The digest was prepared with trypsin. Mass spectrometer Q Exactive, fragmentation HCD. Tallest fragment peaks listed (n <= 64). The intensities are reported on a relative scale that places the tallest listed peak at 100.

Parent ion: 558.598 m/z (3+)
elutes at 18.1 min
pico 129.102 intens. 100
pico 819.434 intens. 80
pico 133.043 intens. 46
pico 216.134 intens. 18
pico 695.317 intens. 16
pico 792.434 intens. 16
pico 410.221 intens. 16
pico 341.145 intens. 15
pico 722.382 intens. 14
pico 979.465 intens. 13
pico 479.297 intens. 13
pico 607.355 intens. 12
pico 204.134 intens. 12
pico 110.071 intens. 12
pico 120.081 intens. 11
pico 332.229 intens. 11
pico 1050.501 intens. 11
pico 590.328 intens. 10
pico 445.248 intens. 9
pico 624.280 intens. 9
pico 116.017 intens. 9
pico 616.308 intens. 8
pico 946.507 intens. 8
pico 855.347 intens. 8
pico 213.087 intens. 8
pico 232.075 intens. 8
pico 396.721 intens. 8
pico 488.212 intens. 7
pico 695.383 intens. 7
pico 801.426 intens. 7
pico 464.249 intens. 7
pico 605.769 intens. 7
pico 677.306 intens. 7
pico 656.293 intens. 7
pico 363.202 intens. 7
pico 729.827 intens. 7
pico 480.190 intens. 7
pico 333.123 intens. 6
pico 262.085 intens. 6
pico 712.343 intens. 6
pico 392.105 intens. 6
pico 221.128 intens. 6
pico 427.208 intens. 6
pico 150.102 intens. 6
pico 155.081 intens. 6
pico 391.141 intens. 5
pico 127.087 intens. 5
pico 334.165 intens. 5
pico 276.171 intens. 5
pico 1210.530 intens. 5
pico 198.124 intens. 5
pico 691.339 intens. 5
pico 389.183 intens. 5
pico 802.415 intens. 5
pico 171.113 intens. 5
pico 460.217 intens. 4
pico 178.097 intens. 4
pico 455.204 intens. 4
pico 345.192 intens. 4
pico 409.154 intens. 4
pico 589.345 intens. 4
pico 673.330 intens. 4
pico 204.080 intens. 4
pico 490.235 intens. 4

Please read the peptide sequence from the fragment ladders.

The precursor's neutral mass is 1672.772 Da, given m/z 558.598 and charge 3+.

y series, reading in from the C-terminus, initial value water plus a proton (19.018):
y2 204.134: +185.116 = a mass that would fit G + K
y3 332.229: +128.095 = K
y4 479.297: +147.068 = F
y5 607.355: +128.058 = Q
y6 722.382: +115.027 = D
y7 819.434: +97.052 = P
y8 979.465: +160.031 = C(+57.02)
y9 1050.501: +71.036 = A
y10 1210.530: +160.029 = C(+57.02)
From: last y ion; to: whole peptide (MH+); difference: 463.25 = a gap that this step does not resolve

b series | from N-terminus | start H+ (1.007):
b2 216.134: +215.127 = a mass that would fit K + S
b3 363.202: +147.068 = F
b4 464.249: +101.047 = T
b5 624.280: +160.031 = C(+57.02)
b6 695.317: +71.037 = A
b7 855.347: +160.030 = C(+57.02)

These singly charged ions give only part of the sequence: [215.127]FTC[+57.0215]AC[+57.0215]PDQFK[185.116].

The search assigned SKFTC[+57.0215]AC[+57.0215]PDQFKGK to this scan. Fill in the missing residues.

215.127 Da is SK, whose residues add up to 215.127.
185.116 Da is GK, whose residues add up to 185.116.
Peptide mass: 1672.770 Da (calculated).

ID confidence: high
Interpreted peaks:
| m/z | ion |
|---|---|
| 120.08 | imm. F |
| 129.10 | y1-H2O |
| 133.04 | imm. C(cam) |
| 198.12 | b2-H2O |
| 204.08 | internal-C[+57.0215]A-CO |
| 204.13 | y2 |
| 213.09 | internal-PD |
| 216.13 | b2 |
| 232.08 | internal-C[+57.0215]A |
| 262.09 | internal-TC[+57.0215] |
| 276.17 | internal-KF |
| 332.23 | y3 |
| 333.12 | internal-TC[+57.0215]A |
| 341.15 | internal-PDQ |
| 345.19 | b3-H2O |
| 363.20 | b3 |
| 391.14 | internal-FTC[+57.0215]-H2O |
| 392.11 | internal-C[+57.0215]AC[+57.0215] |
| 409.15 | internal-FTC[+57.0215] |
| 410.22 | y7++ |
| 464.25 | b4 |
| 479.30 | y4 |
| 480.19 | internal-FTC[+57.0215]A |
| 488.21 | internal-PDQF |
| 490.24 | y8++ |
| 590.33 | y5-NH3 |
| 605.77 | y10++ |
| 607.36 | y5 |
| 616.31 | internal-PDQFK |
| 624.28 | b5 |
| 656.29 | y11++ |
| 673.33 | internal-PDQFKG |
| 677.31 | b6-H2O |
| 695.32 | b6 |
| 722.38 | y6 |
| 729.83 | y12++ |
| 801.43 | y7-H2O |
| 802.42 | y7-NH3 |
| 819.43 | y7 |
| 855.35 | b7 |
| 979.47 | y8 |
| 1050.50 | y9 |
| 1210.53 | y10 |